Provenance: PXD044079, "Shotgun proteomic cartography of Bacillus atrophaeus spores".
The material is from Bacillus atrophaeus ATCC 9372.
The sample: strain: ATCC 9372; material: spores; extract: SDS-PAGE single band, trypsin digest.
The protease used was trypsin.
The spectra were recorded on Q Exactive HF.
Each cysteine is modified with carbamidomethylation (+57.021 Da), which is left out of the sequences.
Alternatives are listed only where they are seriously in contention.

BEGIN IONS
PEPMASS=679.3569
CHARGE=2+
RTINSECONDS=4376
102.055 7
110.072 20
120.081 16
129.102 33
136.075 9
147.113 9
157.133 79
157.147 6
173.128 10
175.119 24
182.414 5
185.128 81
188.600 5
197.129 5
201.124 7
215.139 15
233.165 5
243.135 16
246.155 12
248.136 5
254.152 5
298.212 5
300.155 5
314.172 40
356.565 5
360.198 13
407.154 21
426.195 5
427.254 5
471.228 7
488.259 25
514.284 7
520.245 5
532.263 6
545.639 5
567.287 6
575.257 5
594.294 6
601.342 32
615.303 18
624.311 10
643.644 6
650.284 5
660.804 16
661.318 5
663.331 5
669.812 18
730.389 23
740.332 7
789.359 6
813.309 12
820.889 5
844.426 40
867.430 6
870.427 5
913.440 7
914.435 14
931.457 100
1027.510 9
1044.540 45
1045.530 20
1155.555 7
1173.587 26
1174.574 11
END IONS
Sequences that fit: {"ALELSNELQNAR": "99%"}
Chemical formula: C56H96N18O21
Calculated mass: 1356.6997 Da
Share of listed intensity explained: 64%
Backbone bonds with an ion: 10 of 11
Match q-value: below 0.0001
From protein: Aspartate phosphatase response regulator (BATR1942_01015, A0ABM5LTV4)
Position in protein: 206-217
Organism: Bacillus atrophaeus
Observed mass: 1356.699 Da
Order not fixed by the main ion series: A1-L2
Identified fragments: 102.055 (imm. E), 157.133 (a2), 173.128 (int. LS-CO), 175.119 (y1), 185.128 (b2), 201.124 (int. LS), 215.139 (int. LE-CO), 243.135 (int. LE), 246.155 (y2), 314.172 (b3), 360.198 (y3), 427.254 (b4), 471.228 (y4-NH3), 488.259 (y4), 514.284 (b5), 601.342 (y5), 730.389 (y6), 844.426 (y7), 913.440 (y8-H2O), 914.435 (y8-NH3), 931.457 (y8), 1027.510 (y9-NH3), 1044.540 (y9), 1173.587 (y10)